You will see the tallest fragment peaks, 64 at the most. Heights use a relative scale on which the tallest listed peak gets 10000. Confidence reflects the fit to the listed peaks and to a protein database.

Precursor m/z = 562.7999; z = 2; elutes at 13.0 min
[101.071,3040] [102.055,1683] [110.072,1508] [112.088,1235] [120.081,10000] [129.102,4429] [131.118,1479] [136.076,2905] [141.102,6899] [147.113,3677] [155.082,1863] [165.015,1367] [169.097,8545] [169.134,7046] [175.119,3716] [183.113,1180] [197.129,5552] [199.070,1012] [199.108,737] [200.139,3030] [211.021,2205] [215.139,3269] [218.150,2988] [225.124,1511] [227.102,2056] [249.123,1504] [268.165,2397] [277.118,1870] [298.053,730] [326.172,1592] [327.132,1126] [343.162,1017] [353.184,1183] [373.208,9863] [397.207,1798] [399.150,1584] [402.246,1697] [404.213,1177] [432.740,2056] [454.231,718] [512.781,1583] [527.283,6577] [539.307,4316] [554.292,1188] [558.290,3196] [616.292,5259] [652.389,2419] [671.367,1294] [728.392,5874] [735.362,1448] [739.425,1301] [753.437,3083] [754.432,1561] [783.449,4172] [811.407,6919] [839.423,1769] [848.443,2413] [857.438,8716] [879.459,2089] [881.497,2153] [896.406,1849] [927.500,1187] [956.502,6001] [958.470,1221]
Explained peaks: y1 at 147.11 | y3 at 373.21 | y5 at 558.29 | y6 at 671.37 | y7 at 728.39 | y8 at 857.44 | y9 at 956.50 | y10++ at 527.28 | b2 at 169.10 | b3 at 268.17 | b4 at 397.21 | b5 at 454.23 | y1-H2O at 129.10 | y8-H2O at 839.42 | b8-NH3 at 735.36 | a2 at 141.10 | precursor-NH3++ at 554.29 | int(PVE) at 326.17 | Q immonium at 101.07 | E immonium at 102.06
Ranking:
  APVEGIGQPEK: firm, 99%
Calculated mass: 1123.5873 Da
Precursor error: -1.9 ppm
Explained intensity: 42%
Backbone bonds with an ion: 8 of 10
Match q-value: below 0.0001
Protein: SPRY domain-containing protein 4 (SPRYD4, Q8WW59)
Location: 140-150
Measured neutral mass: 1123.585 Da
Apparently also in the isolation window: GTVRPANDFNPDADAK (3+), giving y2 at 218.15 | y4 at 404.21 | y6 at 616.29 | b8 at 811.41 | b9 at 958.47

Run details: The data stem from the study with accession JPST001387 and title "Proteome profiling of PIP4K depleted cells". The analysed material came from Homo sapiens. Sample details: strain: U2OS; material: cells. The digest was prepared with trypsin. Measurements were performed with Q Exactive as the instrument.